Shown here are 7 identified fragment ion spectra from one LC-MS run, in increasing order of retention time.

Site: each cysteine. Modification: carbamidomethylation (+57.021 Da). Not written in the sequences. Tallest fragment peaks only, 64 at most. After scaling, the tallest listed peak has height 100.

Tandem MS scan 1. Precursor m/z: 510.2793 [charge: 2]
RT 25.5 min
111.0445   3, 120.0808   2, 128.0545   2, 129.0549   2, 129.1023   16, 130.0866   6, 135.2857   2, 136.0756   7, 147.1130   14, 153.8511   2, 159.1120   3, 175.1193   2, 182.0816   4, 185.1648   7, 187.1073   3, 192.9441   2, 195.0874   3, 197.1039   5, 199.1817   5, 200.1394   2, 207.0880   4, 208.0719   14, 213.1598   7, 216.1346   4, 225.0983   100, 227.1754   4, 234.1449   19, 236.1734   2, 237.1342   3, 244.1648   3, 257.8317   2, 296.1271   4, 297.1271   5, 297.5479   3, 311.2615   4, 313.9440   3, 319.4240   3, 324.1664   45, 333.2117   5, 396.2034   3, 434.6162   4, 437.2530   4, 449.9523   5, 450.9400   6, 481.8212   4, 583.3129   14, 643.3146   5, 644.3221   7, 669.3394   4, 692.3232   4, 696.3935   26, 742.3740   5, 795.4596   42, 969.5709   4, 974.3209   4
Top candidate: SHVLSYVSK
Match probability: 99%
Theoretical neutral mass: 1018.5447 Da
Precursor error: -0.7 ppm
Observed mass: 1018.544 Da
Labelled peaks:
111.0445   3 <unassigned>, 120.0808   2 <unassigned>, 128.0545   2 <unassigned>, 129.0549   2 <unassigned>, 129.1023   16 <y1-H2O>, 130.0866   6 <y1-NH3>, 135.2857   2 <unassigned>, 136.0756   7 <imm(Y)>, 147.1130   14 <y1>, 153.8511   2 <unassigned>, 159.1120   3 <int. VS-CO>, 175.1193   2 <unassigned>, 182.0816   4 <unassigned>, 185.1648   7 <int. VL-CO>, 187.1073   3 <int. VS>, 192.9441   2 <unassigned>, 195.0874   3 <unassigned>, 197.1039   5 <a2>, 199.1817   5 <unassigned>, 200.1394   2 <unassigned>, 207.0880   4 <b2-H2O>, 208.0719   14 <unassigned>, 213.1598   7 <int. VL>, 216.1346   4 <y2-H2O>, 225.0983   100 <b2>, 227.1754   4 <unassigned>, 234.1449   19 <y2>, 236.1734   2 <unassigned>, 237.1342   3 <int. HV>, 244.1648   3 <unassigned>, 257.8317   2 <unassigned>, 296.1271   4 <unassigned>, 297.1271   5 <unassigned>, 297.5479   3 <unassigned>, 311.2615   4 <unassigned>, 313.9440   3 <unassigned>, 319.4240   3 <unassigned>, 324.1664   45 <b3>, 333.2117   5 <y3>, 396.2034   3 <unassigned>, 434.6162   4 <unassigned>, 437.2530   4 <b4>, 449.9523   5 <unassigned>, 450.9400   6 <unassigned>, 481.8212   4 <unassigned>, 583.3129   14 <y5>, 643.3146   5 <unassigned>, 644.3221   7 <unassigned>, 669.3394   4 <b6-H2O>, 692.3232   4 <unassigned>, 696.3935   26 <y6>, 742.3740   5 <unassigned>, 795.4596   42 <y7>, 969.5709   4 <unassigned>, 974.3209   4 <unassigned>

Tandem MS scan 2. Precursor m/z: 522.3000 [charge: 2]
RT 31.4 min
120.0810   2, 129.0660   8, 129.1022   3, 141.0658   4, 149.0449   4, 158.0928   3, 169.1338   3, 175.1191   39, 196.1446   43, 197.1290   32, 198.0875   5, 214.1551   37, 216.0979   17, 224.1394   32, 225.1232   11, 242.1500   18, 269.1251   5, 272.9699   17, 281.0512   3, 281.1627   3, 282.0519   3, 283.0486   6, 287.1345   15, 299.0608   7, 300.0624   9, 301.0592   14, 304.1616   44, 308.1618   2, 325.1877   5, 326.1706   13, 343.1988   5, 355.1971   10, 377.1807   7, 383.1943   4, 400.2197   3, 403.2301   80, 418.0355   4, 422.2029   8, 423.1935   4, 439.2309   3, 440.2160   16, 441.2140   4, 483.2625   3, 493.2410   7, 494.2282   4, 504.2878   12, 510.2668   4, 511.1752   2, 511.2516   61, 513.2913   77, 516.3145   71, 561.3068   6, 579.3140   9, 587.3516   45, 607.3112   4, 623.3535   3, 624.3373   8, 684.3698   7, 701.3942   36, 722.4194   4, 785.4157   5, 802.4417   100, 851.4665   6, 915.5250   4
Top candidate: QLTNALVER
Match probability: 90%
Theoretical neutral mass: 1042.5771 Da
Precursor error: +8.0 ppm
Observed mass: 1042.585 Da
Labelled peaks:
120.0810   2 <unassigned>, 129.0660   8 <unassigned>, 129.1022   3 <unassigned>, 141.0658   4 <unassigned>, 149.0449   4 <unassigned>, 158.0928   3 <y1-NH3>, 169.1338   3 <unassigned>, 175.1191   39 <y1>, 196.1446   43 <unassigned>, 197.1290   32 <unassigned>, 198.0875   5 <int. TN-H2O>, 214.1551   37 <a2>, 216.0979   17 <int. TN>, 224.1394   32 <b2-H2O>, 225.1232   11 <b2-NH3>, 242.1500   18 <b2>, 269.1251   5 <unassigned>, 272.9699   17 <unassigned>, 281.0512   3 <unassigned>, 281.1627   3 <unassigned>, 282.0519   3 <unassigned>, 283.0486   6 <unassigned>, 287.1345   15 <y2-NH3>, 299.0608   7 <unassigned>, 300.0624   9 <unassigned>, 301.0592   14 <unassigned>, 304.1616   44 <y2>, 308.1618   2 <unassigned>, 325.1877   5 <b3-H2O>, 326.1706   13 <b3-NH3>, 343.1988   5 <b3>, 355.1971   10 <unassigned>, 377.1807   7 <unassigned>, 383.1943   4 <unassigned>, 400.2197   3 <int. LTNA>, 403.2301   80 <y3>, 418.0355   4 <unassigned>, 422.2029   8 <unassigned>, 423.1935   4 <unassigned>, 439.2309   3 <b4-H2O>, 440.2160   16 <b4-NH3>, 441.2140   4 <unassigned>, 483.2625   3 <unassigned>, 493.2410   7 <unassigned>, 494.2282   4 <unassigned>, 504.2878   12 <unassigned>, 510.2668   4 <b5-H2O>, 511.1752   2 <unassigned>, 511.2516   61 <b5-NH3>, 513.2913   77 <precursor-H2O(2+)>, 516.3145   71 <y4>, 561.3068   6 <unassigned>, 579.3140   9 <unassigned>, 587.3516   45 <y5>, 607.3112   4 <unassigned>, 623.3535   3 <b6-H2O>, 624.3373   8 <b6-NH3>, 684.3698   7 <y6-NH3>, 701.3942   36 <y6>, 722.4194   4 <b7-H2O>, 785.4157   5 <y7-NH3>, 802.4417   100 <y7>, 851.4665   6 <b8-H2O>, 915.5250   4 <y8>

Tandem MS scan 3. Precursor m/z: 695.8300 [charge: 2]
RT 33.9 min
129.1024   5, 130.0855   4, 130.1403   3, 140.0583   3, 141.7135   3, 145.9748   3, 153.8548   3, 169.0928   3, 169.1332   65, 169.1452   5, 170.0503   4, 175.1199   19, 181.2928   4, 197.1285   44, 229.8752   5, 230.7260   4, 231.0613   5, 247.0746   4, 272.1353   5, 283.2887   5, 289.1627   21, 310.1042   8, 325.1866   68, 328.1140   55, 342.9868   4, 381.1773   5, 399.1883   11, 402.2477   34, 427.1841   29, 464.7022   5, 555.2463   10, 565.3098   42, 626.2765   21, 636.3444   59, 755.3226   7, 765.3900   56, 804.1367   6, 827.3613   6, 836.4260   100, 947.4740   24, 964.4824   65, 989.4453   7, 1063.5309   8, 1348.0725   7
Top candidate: DDPVQAEAYINR
Match probability: 99%
Theoretical neutral mass: 1389.6525 Da
Precursor error: -5.0 ppm
Observed mass: 1389.645 Da
Labelled peaks:
129.1024   5 <unassigned>, 130.0855   4 <unassigned>, 130.1403   3 <unassigned>, 140.0583   3 <unassigned>, 141.7135   3 <unassigned>, 145.9748   3 <unassigned>, 153.8548   3 <unassigned>, 169.0928   3 <unassigned>, 169.1332   65 <int. PV-CO>, 169.1452   5 <unassigned>, 170.0503   4 <unassigned>, 175.1199   19 <y1>, 181.2928   4 <unassigned>, 197.1285   44 <int. PV>, 229.8752   5 <unassigned>, 230.7260   4 <unassigned>, 231.0613   5 <b2>, 247.0746   4 <unassigned>, 272.1353   5 <y2-NH3>, 283.2887   5 <unassigned>, 289.1627   21 <y2>, 310.1042   8 <b3-H2O>, 325.1866   68 <int. PVQ>, 328.1140   55 <b3>, 342.9868   4 <unassigned>, 381.1773   5 <unassigned>, 399.1883   11 <a4>, 402.2477   34 <y3>, 427.1841   29 <b4>, 464.7022   5 <unassigned>, 555.2463   10 <b5>, 565.3098   42 <y4>, 626.2765   21 <b6>, 636.3444   59 <y5>, 755.3226   7 <b7>, 765.3900   56 <y6>, 804.1367   6 <unassigned>, 827.3613   6 <unassigned>, 836.4260   100 <y7>, 947.4740   24 <unassigned>, 964.4824   65 <y8>, 989.4453   7 <unassigned>, 1063.5309   8 <unassigned>, 1348.0725   7 <unassigned>

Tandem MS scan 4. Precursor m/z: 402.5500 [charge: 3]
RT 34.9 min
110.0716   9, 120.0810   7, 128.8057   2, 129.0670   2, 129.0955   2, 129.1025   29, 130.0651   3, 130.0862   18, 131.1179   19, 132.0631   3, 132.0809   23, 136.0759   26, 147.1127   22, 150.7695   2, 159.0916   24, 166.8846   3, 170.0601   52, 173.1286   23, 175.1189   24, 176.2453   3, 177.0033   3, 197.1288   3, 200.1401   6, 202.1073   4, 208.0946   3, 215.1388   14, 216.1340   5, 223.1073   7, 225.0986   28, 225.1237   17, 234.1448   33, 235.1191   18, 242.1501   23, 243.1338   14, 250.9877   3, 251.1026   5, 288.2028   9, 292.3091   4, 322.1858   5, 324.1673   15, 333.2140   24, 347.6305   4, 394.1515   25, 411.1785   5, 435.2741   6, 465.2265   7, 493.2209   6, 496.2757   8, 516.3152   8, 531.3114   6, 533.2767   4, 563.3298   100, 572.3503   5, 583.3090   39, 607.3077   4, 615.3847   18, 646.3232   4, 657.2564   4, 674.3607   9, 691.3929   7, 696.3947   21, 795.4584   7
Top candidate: WSHVLSYVSK
Match probability: 99%
Theoretical neutral mass: 1204.6241 Da
Precursor error: +3.4 ppm
Observed mass: 1204.628 Da
Labelled peaks:
110.0716   9 <imm(H)>, 120.0810   7 <unassigned>, 128.8057   2 <unassigned>, 129.0670   2 <unassigned>, 129.0955   2 <unassigned>, 129.1025   29 <y1-H2O>, 130.0651   3 <unassigned>, 130.0862   18 <y1-NH3>, 131.1179   19 <unassigned>, 132.0631   3 <unassigned>, 132.0809   23 <unassigned>, 136.0759   26 <imm(Y)>, 147.1127   22 <y1>, 150.7695   2 <unassigned>, 159.0916   24 <imm(W)>, 166.8846   3 <unassigned>, 170.0601   52 <unassigned>, 173.1286   23 <unassigned>, 175.1189   24 <unassigned>, 176.2453   3 <unassigned>, 177.0033   3 <unassigned>, 197.1288   3 <unassigned>, 200.1401   6 <unassigned>, 202.1073   4 <unassigned>, 208.0946   3 <unassigned>, 215.1388   14 <unassigned>, 216.1340   5 <y2-H2O>, 223.1073   7 <unassigned>, 225.0986   28 <unassigned>, 225.1237   17 <unassigned>, 234.1448   33 <y2>, 235.1191   18 <unassigned>, 242.1501   23 <unassigned>, 243.1338   14 <unassigned>, 250.9877   3 <unassigned>, 251.1026   5 <unassigned>, 288.2028   9 <unassigned>, 292.3091   4 <unassigned>, 322.1858   5 <unassigned>, 324.1673   15 <int. SHV>, 333.2140   24 <y3>, 347.6305   4 <unassigned>, 394.1515   25 <unassigned>, 411.1785   5 <b3>, 435.2741   6 <unassigned>, 465.2265   7 <unassigned>, 493.2209   6 <unassigned>, 496.2757   8 <y4>, 516.3152   8 <unassigned>, 531.3114   6 <unassigned>, 533.2767   4 <unassigned>, 563.3298   100 <unassigned>, 572.3503   5 <unassigned>, 583.3090   39 <y5>, 607.3077   4 <unassigned>, 615.3847   18 <unassigned>, 646.3232   4 <unassigned>, 657.2564   4 <unassigned>, 674.3607   9 <unassigned>, 691.3929   7 <unassigned>, 696.3947   21 <y6>, 795.4584   7 <y7>

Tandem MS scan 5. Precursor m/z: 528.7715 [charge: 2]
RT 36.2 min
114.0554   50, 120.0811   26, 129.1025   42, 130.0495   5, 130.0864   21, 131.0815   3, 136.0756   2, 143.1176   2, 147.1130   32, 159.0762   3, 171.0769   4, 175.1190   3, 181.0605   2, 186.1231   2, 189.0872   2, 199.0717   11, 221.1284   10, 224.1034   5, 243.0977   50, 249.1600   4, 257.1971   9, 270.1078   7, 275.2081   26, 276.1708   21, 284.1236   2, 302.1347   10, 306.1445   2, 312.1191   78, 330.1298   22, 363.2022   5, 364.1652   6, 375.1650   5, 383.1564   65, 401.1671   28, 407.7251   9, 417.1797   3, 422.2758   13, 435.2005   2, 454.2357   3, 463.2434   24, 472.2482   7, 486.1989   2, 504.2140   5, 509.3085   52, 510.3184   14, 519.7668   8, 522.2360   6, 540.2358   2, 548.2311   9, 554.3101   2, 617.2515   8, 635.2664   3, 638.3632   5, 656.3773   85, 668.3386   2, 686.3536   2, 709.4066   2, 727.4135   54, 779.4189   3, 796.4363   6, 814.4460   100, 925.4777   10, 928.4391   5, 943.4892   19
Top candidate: [+42.0106]-AESAFSFKK
Match probability: 99%
Theoretical neutral mass: 1055.5288 Da
Precursor error: -0.3 ppm
Observed mass: 1055.528 Da
Labelled peaks:
114.0554   50 <b1>, 120.0811   26 <imm(F)>, 129.1025   42 <y1-H2O>, 130.0495   5 <unassigned>, 130.0864   21 <y1-NH3>, 131.0815   3 <int. SA-CO>, 136.0756   2 <unassigned>, 143.1176   2 <unassigned>, 147.1130   32 <y1>, 159.0762   3 <int. SA>, 171.0769   4 <unassigned>, 175.1190   3 <unassigned>, 181.0605   2 <unassigned>, 186.1231   2 <unassigned>, 189.0872   2 <unassigned>, 199.0717   11 <unassigned>, 221.1284   10 <unassigned>, 224.1034   5 <unassigned>, 243.0977   50 <b2>, 249.1600   4 <unassigned>, 257.1971   9 <y2-H2O>, 270.1078   7 <unassigned>, 275.2081   26 <y2>, 276.1708   21 <int. FK>, 284.1236   2 <unassigned>, 302.1347   10 <a3>, 306.1445   2 <int. SAF>, 312.1191   78 <b3-H2O>, 330.1298   22 <b3>, 363.2022   5 <int. SFK>, 364.1652   6 <unassigned>, 375.1650   5 <unassigned>, 383.1564   65 <b4-H2O>, 401.1671   28 <b4>, 407.7251   9 <y7(2+)>, 417.1797   3 <unassigned>, 422.2758   13 <y3>, 435.2005   2 <unassigned>, 454.2357   3 <unassigned>, 463.2434   24 <y8-H2O(2+)>, 472.2482   7 <y8(2+)>, 486.1989   2 <unassigned>, 504.2140   5 <unassigned>, 509.3085   52 <y4>, 510.3184   14 <unassigned>, 519.7668   8 <precursor-H2O(2+)>, 522.2360   6 <unassigned>, 540.2358   2 <unassigned>, 548.2311   9 <b5>, 554.3101   2 <unassigned>, 617.2515   8 <b6-H2O>, 635.2664   3 <b6>, 638.3632   5 <y5-H2O>, 656.3773   85 <y5>, 668.3386   2 <unassigned>, 686.3536   2 <unassigned>, 709.4066   2 <y6-H2O>, 727.4135   54 <y6>, 779.4189   3 <unassigned>, 796.4363   6 <y7-H2O>, 814.4460   100 <y7>, 925.4777   10 <y8-H2O>, 928.4391   5 <unassigned>, 943.4892   19 <y8>

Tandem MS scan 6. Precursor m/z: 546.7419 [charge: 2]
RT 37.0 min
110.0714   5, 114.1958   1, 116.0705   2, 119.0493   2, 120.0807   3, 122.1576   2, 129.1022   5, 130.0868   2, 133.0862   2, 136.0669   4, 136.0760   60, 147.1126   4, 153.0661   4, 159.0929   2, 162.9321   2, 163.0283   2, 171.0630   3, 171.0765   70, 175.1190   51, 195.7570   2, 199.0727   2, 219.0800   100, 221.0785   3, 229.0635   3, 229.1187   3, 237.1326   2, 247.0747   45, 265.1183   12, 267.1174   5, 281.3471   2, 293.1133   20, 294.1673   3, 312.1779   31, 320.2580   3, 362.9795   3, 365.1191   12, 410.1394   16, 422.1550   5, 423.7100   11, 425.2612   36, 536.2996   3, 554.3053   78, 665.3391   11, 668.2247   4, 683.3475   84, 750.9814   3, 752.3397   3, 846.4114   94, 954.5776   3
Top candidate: DMYEEIHR
Match probability: 99%
Theoretical neutral mass: 1091.4706 Da
Precursor error: -1.2 ppm
Observed mass: 1091.469 Da
Labelled peaks:
110.0714   5 <imm(H)>, 114.1958   1 <unassigned>, 116.0705   2 <unassigned>, 119.0493   2 <unassigned>, 120.0807   3 <unassigned>, 122.1576   2 <unassigned>, 129.1022   5 <unassigned>, 130.0868   2 <unassigned>, 133.0862   2 <unassigned>, 136.0669   4 <unassigned>, 136.0760   60 <imm(Y)>, 147.1126   4 <unassigned>, 153.0661   4 <unassigned>, 159.0929   2 <unassigned>, 162.9321   2 <unassigned>, 163.0283   2 <unassigned>, 171.0630   3 <unassigned>, 171.0765   70 <unassigned>, 175.1190   51 <y1>, 195.7570   2 <unassigned>, 199.0727   2 <unassigned>, 219.0800   100 <a2>, 221.0785   3 <unassigned>, 229.0635   3 <b2-H2O>, 229.1187   3 <unassigned>, 237.1326   2 <unassigned>, 247.0747   45 <b2>, 265.1183   12 <int. YE-CO>, 267.1174   5 <unassigned>, 281.3471   2 <unassigned>, 293.1133   20 <int. YE>, 294.1673   3 <y2-H2O>, 312.1779   31 <y2>, 320.2580   3 <unassigned>, 362.9795   3 <unassigned>, 365.1191   12 <unassigned>, 410.1394   16 <b3>, 422.1550   5 <int. YEE>, 423.7100   11 <y6(2+)>, 425.2612   36 <y3>, 536.2996   3 <y4-H2O>, 554.3053   78 <y4>, 665.3391   11 <y5-H2O>, 668.2247   4 <b5>, 683.3475   84 <y5>, 750.9814   3 <unassigned>, 752.3397   3 <unassigned>, 846.4114   94 <y6>, 954.5776   3 <unassigned>

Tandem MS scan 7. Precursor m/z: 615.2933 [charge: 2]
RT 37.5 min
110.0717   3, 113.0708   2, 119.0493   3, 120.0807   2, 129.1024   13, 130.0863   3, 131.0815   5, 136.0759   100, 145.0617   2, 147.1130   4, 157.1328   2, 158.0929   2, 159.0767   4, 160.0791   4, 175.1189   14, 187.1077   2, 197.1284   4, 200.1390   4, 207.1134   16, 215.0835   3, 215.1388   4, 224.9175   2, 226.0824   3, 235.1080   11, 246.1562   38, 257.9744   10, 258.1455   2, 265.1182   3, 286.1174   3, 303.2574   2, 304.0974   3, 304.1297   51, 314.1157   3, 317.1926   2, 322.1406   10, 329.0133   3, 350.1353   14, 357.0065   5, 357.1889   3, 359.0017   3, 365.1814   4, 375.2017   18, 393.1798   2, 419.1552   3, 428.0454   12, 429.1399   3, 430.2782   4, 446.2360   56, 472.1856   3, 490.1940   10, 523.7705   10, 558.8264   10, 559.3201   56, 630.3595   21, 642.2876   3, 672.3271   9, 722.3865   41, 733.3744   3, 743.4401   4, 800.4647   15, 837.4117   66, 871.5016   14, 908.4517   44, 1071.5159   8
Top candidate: GTYADYLAEAR
Match probability: 99%
Theoretical neutral mass: 1228.5724 Da
Precursor error: -0.3 ppm
Observed mass: 1228.572 Da
Labelled peaks:
110.0717   3 <unassigned>, 113.0708   2 <unassigned>, 119.0493   3 <unassigned>, 120.0807   2 <unassigned>, 129.1024   13 <unassigned>, 130.0863   3 <unassigned>, 131.0815   5 <a2>, 136.0759   100 <imm(Y)>, 145.0617   2 <unassigned>, 147.1130   4 <unassigned>, 157.1328   2 <unassigned>, 158.0929   2 <y1-NH3>, 159.0767   4 <b2>, 160.0791   4 <unassigned>, 175.1189   14 <y1>, 187.1077   2 <unassigned>, 197.1284   4 <unassigned>, 200.1390   4 <unassigned>, 207.1134   16 <int. YA-CO>, 215.0835   3 <unassigned>, 215.1388   4 <unassigned>, 224.9175   2 <unassigned>, 226.0824   3 <unassigned>, 235.1080   11 <int. YA>, 246.1562   38 <y2>, 257.9744   10 <unassigned>, 258.1455   2 <unassigned>, 265.1182   3 <int. TY>, 286.1174   3 <unassigned>, 303.2574   2 <unassigned>, 304.0974   3 <unassigned>, 304.1297   51 <b3-H2O>, 314.1157   3 <unassigned>, 317.1926   2 <unassigned>, 322.1406   10 <b3>, 329.0133   3 <unassigned>, 350.1353   14 <int. YAD>, 357.0065   5 <unassigned>, 357.1889   3 <y3-H2O>, 359.0017   3 <unassigned>, 365.1814   4 <a4>, 375.2017   18 <y3>, 393.1798   2 <b4>, 419.1552   3 <unassigned>, 428.0454   12 <unassigned>, 429.1399   3 <unassigned>, 430.2782   4 <unassigned>, 446.2360   56 <y4>, 472.1856   3 <unassigned>, 490.1940   10 <b5-H2O>, 523.7705   10 <unassigned>, 558.8264   10 <unassigned>, 559.3201   56 <y5>, 630.3595   21 <unassigned>, 642.2876   3 <unassigned>, 672.3271   9 <unassigned>, 722.3865   41 <y6>, 733.3744   3 <unassigned>, 743.4401   4 <unassigned>, 800.4647   15 <unassigned>, 837.4117   66 <y7>, 871.5016   14 <unassigned>, 908.4517   44 <y8>, 1071.5159   8 <y9>

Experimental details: Sample source (organism): Homo sapiens. Fragmented by HCD.